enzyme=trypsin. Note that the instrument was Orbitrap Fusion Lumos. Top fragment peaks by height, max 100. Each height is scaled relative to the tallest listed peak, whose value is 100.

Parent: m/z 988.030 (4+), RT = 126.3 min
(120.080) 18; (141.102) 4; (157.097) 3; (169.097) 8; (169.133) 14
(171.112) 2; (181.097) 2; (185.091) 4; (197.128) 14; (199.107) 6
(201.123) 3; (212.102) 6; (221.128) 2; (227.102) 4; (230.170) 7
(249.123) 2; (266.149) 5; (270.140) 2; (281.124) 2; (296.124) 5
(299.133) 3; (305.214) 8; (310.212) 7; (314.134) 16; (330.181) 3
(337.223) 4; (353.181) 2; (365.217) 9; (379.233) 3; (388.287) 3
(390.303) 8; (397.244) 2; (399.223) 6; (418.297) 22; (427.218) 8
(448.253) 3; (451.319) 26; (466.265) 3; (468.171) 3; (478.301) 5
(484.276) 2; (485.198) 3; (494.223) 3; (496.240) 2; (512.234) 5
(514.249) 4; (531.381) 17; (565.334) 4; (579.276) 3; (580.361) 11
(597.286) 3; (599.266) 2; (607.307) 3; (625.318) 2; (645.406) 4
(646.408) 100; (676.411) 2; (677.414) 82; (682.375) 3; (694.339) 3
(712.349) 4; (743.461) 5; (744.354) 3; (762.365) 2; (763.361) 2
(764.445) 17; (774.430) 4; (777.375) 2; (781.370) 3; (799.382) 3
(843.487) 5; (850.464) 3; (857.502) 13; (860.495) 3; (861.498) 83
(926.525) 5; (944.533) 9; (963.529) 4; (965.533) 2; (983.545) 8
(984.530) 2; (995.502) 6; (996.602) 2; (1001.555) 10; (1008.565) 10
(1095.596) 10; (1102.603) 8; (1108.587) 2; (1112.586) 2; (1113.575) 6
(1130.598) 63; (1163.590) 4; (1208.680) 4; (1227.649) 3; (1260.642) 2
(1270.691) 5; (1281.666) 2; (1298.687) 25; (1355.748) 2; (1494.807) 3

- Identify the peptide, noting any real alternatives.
  [TMTpro]-ILDPNSGEPAPVLSSPTPTDLSTFLSFPSPEK[TMTpro]
Conf.: 99%
Could also be: none close

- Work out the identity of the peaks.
  646.408	b3
861.498	y5
677.414	y3
1130.598	b8
451.319	y1
1298.687	b10
418.297	b1
120.080	imm(F)
764.445	y4
531.381	b2
314.134	internal PTD
197.128	internal PV
169.133	internal PV-CO
857.502	b5
580.361	y2
1095.596	y7
1001.555	b7
1008.565	y6
365.217	internal PAPV
944.533	b6
427.218	internal PTDL
305.214	whole tag
169.097	internal PA
1102.603	a8
390.303	a1
310.212	internal PVL
1113.575	b8-NH3
199.107	internal PT
212.102	internal PN
266.149	internal PAP
296.124	internal PTD-H2O
1270.691	a10
843.487	y5-H2O
512.234	internal PTPTD
743.461	b4
478.301	internal PAPVL
926.525	b6-H2O
185.091	internal SP
565.334	internal PAPVLS
141.102	internal PA-CO
514.249	internal PTDLS
227.102	internal EP
1208.680	y8
157.097	internal SP-CO
485.198	internal PNSGE
1494.807	b12
1227.649	b9
201.123	internal LS
299.133	internal PNS
625.318	internal PTPTDL
181.097	internal PT-H2O
171.112	internal PT-CO
1112.586	b8-H2O
221.128	internal TF-CO
249.123	internal TF
397.244	internal PVLS
1281.666	b10-NH3
1355.748	y9
984.530	b7-NH3
484.276	internal PVLSS
281.124	internal PNS-H2O